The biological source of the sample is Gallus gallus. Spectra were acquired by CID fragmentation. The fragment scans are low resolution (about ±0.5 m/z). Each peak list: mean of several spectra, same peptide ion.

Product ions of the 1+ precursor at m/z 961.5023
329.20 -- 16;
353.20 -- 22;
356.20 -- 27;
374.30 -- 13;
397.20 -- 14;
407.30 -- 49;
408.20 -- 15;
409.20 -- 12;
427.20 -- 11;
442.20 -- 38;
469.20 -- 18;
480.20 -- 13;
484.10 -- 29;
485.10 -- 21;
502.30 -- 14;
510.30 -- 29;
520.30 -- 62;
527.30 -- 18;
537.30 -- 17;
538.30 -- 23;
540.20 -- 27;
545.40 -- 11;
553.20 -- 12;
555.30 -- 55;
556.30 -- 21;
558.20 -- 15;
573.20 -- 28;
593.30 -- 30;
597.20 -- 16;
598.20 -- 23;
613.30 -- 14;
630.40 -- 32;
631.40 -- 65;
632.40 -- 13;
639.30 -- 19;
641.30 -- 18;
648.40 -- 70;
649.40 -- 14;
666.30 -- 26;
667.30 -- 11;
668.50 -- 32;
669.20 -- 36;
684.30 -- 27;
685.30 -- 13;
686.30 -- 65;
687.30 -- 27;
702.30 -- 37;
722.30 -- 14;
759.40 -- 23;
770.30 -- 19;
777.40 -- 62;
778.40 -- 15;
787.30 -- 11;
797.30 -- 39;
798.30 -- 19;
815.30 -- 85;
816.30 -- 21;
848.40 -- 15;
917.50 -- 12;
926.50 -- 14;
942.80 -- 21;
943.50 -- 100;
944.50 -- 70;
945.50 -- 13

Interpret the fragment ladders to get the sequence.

The precursor m/z of 961.5023 at charge 1+ translates to a neutral mass of 960.495 Da.

We read the y series from the C-terminus, starting from water plus a proton (19.018):
y? 407.30: +388.28 = residues not identified by this step
y? 520.30: +113.00 = L/I
y? 648.40: +128.10 = K/Q
y? 777.40: +129.00 = E
y? 848.40: +71.00 = A
Taking the last y ion from MH+ leaves 113.10 = L/I

We read the b series from the N-terminus, starting from a proton (1.007):
b? 442.20: +441.19 = residues not identified by this step
b? 555.30: +113.10 = L/I
b? 686.30: +131.00 = M
b? 815.30: +129.00 = E
How far from the last b ion to MH+ minus water? 128.19 = K/Q

matched_peptide = LAEQLMEK; calculated_mass = 960.495 Da. The steps do not tell L from I or K from Q, so the letters chosen there are not shown by the ladders.

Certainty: 99%
Assignments:
407.30  y3
520.30  y4
648.40  y5
777.40  y6
848.40  y7
442.20  b4
555.30  b5
686.30  b6
815.30  b7
502.30  y4-H2O
631.40  y5-NH3
759.40  y6-H2O
537.30  b5-H2O
797.30  b7-H2O
527.30  a5
943.50  precursor-H2O
408.20  y3 M+1
556.30  b5 M+1
632.40  y5-NH3 M+1
649.40  y5 M+1
687.30  b6 M+1
778.40  y6 M+1
798.30  b7-H2O M+1
816.30  b7 M+1